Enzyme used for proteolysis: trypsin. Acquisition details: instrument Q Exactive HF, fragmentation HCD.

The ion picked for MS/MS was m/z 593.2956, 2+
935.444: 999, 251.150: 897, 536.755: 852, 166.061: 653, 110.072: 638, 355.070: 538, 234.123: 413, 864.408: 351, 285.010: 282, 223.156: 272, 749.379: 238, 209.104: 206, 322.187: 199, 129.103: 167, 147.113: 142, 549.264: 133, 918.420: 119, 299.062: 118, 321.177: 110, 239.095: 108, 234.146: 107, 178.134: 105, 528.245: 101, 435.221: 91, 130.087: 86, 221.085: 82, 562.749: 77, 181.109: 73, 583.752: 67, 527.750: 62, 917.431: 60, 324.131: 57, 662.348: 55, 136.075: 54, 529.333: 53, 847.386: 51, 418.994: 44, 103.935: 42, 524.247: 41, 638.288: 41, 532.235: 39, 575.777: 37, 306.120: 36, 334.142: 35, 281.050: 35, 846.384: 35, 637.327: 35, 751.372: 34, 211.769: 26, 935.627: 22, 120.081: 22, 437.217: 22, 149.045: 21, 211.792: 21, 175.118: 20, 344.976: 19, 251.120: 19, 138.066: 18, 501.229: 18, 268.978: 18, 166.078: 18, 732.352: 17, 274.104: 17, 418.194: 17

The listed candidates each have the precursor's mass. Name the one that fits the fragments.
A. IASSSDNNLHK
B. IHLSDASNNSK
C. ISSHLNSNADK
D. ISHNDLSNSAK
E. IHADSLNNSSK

IHADSLNNSSK (E). Matched fragment ions of the b and y series: 3 for A, 7 for B, 2 for C, 2 for D and 16 for E.

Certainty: confident, 99%
Peak identities: imm. H 110.072, y1-18 129.103, y1-17 130.087, y1 147.113, internal-HA-28 181.109, internal-HA 209.104, a2 223.156, y2 234.146, b2 251.150, internal-ADS 274.104, y3 321.177, b3 322.187, internal-HAD 324.131, y4-17 418.194, y4 435.221, b4 437.217, b5 524.247, y10-18^2+ 527.750, y10-17^2+ 528.245, y5-17 532.235, y10^2+ 536.755, y5 549.264, b6 637.327, y6 662.348, y7-17 732.352, y7 749.379, b7 751.372, y8-17 847.386, y8 864.408, y9-18 917.431, y9-17 918.420, y9 935.444